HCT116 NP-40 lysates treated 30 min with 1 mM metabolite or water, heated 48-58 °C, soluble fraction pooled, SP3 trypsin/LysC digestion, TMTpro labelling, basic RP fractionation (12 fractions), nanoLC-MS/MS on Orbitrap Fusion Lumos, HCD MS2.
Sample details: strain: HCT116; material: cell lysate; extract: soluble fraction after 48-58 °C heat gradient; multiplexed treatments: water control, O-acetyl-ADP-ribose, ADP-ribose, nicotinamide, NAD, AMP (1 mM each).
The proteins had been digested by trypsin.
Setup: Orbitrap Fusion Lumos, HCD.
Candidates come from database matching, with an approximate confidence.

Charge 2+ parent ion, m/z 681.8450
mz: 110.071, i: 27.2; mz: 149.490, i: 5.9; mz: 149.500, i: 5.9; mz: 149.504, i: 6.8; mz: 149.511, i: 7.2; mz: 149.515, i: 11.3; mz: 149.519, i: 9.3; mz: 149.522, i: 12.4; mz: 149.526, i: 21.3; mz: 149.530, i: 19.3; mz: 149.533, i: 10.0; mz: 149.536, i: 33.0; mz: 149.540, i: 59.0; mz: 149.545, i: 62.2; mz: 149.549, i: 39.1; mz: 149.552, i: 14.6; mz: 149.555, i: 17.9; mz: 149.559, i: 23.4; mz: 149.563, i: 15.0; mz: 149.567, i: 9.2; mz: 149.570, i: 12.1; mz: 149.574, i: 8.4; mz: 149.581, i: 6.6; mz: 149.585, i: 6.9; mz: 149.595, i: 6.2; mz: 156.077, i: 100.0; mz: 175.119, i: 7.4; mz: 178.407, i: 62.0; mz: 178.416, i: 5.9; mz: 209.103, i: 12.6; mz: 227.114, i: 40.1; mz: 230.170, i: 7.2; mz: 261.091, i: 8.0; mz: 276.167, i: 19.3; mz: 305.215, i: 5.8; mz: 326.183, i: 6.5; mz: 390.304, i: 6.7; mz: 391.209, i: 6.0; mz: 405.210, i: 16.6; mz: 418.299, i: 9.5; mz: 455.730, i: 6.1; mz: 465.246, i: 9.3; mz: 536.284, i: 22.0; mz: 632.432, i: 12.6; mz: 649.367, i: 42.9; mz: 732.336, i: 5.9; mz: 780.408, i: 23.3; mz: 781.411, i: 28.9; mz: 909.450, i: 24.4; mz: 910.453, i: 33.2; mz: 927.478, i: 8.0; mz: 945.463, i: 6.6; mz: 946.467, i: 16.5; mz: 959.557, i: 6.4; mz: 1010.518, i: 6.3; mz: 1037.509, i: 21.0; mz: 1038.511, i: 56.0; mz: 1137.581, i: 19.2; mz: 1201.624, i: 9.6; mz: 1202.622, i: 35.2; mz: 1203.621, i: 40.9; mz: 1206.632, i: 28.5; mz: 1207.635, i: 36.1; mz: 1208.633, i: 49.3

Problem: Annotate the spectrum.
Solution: y1 +H = 156.077 | y2 +A = 227.114 | y3 +V = 326.183 | b1 +(tmtpro)-C(cam) = 465.246 | b2 +A = 536.284 | b3 +L = 649.367 | b4 +M = 780.408 | b5 +E = 909.450 | b6 +Q = 1037.509 | y2-H2O = 209.103 | H immonium = 110.071 | tag ion = 305.215

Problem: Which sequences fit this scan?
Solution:
- (tmtpro)-C(cam)ALMEQVAH (firm, 99%)

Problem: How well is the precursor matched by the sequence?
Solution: The error is -0.1 ppm, given a calculated m/z of 681.8451.

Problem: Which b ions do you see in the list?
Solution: b1, b2, b3, b4, b5 and b6.

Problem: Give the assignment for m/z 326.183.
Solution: The peak at m/z 326.183 is the ion y3, which here means the last 3 residues (VAH), charge 1+.

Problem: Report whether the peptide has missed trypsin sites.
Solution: No, none.